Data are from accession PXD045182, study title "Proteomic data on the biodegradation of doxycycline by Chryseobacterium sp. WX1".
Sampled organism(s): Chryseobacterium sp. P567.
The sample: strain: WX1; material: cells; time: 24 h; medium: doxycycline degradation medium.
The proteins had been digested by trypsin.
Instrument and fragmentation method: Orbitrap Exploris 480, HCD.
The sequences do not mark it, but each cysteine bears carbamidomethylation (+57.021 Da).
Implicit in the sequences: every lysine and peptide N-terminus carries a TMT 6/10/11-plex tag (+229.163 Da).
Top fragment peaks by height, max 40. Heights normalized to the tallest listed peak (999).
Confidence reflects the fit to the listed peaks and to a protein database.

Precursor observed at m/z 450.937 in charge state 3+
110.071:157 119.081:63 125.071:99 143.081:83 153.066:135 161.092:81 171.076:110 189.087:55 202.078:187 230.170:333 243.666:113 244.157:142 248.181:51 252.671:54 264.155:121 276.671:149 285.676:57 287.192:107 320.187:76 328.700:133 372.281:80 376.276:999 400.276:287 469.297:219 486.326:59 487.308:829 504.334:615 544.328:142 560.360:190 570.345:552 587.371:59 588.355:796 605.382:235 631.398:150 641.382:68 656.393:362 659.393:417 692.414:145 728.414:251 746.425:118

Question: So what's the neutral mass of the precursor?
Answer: (m/z − 1.00728) × 3 = 1349.789 Da.

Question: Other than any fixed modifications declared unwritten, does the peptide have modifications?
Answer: Modifications to report: none.

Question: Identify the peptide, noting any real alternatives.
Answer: {"GLSTASTQK": "high, 99%"}

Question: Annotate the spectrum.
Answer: y1 (376.28); y2 (504.33); y2++ (252.67); y3 (605.38); y4 (692.41); b1 (287.19); b2 (400.28); b3 (487.31); b4 (588.36); b5 (659.39); b6 (746.43); y2-H2O (486.33); y2-NH3++ (244.16); y3-H2O (587.37); b3-H2O (469.30); b4-H2O (570.35); b5-H2O (641.38); b6-H2O (728.41); a2 (372.28); a4 (560.36); a5 (631.40); internal-ST-CO (161.09); internal-ST-H2O (171.08); internal-ST (189.09); cleaved tag (230.17)

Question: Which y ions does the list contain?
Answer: y1, y2, y3 and y4.

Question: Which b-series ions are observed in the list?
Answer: b1, b2, b3, b4, b5 and b6.